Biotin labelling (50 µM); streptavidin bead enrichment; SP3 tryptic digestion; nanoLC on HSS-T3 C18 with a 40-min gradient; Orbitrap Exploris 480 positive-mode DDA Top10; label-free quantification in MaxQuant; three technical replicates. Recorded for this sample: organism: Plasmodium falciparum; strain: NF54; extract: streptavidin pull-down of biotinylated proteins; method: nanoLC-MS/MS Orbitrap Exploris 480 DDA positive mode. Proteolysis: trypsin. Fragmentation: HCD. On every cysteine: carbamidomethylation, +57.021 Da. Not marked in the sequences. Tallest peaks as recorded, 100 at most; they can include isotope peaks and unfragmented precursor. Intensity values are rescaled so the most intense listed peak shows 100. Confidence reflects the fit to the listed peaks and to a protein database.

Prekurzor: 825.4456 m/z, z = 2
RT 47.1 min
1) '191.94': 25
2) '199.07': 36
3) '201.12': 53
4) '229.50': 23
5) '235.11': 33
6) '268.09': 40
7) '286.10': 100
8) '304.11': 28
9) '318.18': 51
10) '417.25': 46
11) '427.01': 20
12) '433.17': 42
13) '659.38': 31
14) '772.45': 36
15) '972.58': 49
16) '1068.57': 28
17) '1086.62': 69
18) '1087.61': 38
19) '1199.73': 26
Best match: DTSFINSLIEIVGNK
Estimated confidence: high, 99%
Could also be: none
Modified residues: none; Calculated monoisotopic mass: 1648.8672 Da; Matched intensity: 77%; Backbone bonds with an ion: 8 of 14; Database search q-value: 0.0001; Stretches of unproven order: D1-S3, S7-L8, E10-I11, G13-K15
What each peak is:
ion	m/z
y3	318.18
y4	417.25
y6	659.38
y7	772.45
y9	972.58
y10	1086.62
y11	1199.73
b3	304.11
b2-H2O	199.07
b3-H2O	286.10
b4-H2O	433.17
int. SL	201.12
int. SF	235.11